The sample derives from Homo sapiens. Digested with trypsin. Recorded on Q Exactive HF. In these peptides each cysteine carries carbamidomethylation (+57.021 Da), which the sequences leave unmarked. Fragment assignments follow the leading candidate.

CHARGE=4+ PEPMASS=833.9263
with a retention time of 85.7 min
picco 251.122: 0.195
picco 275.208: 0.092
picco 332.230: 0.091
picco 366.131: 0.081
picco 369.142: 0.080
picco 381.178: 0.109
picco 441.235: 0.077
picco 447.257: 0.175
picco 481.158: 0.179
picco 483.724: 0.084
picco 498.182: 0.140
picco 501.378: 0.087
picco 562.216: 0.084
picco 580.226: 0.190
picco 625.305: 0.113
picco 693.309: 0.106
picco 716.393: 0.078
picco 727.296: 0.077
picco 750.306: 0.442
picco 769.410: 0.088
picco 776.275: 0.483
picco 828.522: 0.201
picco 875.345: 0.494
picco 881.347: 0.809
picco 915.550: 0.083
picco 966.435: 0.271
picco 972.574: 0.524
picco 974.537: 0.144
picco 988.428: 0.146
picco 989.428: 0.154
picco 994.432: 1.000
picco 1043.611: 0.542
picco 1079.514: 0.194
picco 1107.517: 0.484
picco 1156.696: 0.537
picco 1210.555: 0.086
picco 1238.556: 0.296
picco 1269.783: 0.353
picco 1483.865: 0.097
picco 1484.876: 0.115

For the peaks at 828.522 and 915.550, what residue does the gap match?
For a gap of 87.028, the match is serine (S), with residue mass 87.032.

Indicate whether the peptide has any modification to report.
None to report.

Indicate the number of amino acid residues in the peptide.
A total of 29 residues.

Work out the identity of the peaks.
y2 275.208; y4 501.378; y7 828.522; y8 915.550; y9 972.574; y10 1043.611; y11 1156.696; y12 1269.783; y14 1483.865; y18^2 974.537; b6 750.306; b7 881.347; b8 994.432; b9 1107.517; b10 1238.556; a8 966.435; a9 1079.514; a10 1210.555; internal DSY 366.131; internal PTEL 441.235; internal DSYD 481.158; y14+i 1484.876

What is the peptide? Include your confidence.
YADREDMIIMFVDSYDVILAGSPTELLKK (prob. 0.99)

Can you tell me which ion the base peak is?
m/z 994.432: b8, the first 8 residues (YADREDMI), charge 1+.